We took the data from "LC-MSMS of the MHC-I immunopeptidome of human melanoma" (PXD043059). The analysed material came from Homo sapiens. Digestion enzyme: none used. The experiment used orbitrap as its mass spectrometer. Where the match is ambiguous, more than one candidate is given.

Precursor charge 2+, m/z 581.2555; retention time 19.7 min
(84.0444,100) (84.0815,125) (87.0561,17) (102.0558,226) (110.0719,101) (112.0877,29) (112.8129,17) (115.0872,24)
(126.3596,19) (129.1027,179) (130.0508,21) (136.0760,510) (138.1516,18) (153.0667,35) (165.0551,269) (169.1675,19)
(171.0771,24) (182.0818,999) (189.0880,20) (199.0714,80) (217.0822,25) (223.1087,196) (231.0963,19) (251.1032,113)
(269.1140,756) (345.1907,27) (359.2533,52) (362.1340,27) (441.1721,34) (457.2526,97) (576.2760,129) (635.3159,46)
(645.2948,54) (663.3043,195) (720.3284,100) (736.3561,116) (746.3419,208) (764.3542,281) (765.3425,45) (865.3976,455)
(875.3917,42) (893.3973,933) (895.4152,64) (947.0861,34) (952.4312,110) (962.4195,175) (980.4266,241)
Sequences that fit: {"STRSSGSTESY": "almost certain"}
Modifications: none; Mass error: +1.6 ppm; Intensity explained: 80%; Backbone bonds with an ion: 7 of 10; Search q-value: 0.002; Residues whose order the peaks leave open: S1-T2, S4-G6
Peak identities:
y1+ +Y	182.0818
y2+ +S	269.1140
b2+ +ST	189.0880
b3+ +R	345.1907
b6+ +SSG	576.2760
b7+ +S	663.3043
b8+ +T	764.3542
b9+ +E	893.3973
b10+ +S	980.4266
y2-H2O+	251.1032
b2-H2O+	171.0771
b7-H2O+	645.2948
b8-H2O+	746.3419
b9-H2O+	875.3917
b10-H2O+	962.4195
a7+	635.3159
a8+	736.3561
a9+	865.3976
a10+	952.4312
int(ES-H2O)	199.0714
int(ES)	217.0822
int(TE)	231.0963
Imm-E-H2O	84.0444
Imm-E	102.0558
Imm-R-NH3	112.0877
Imm-Y	136.0760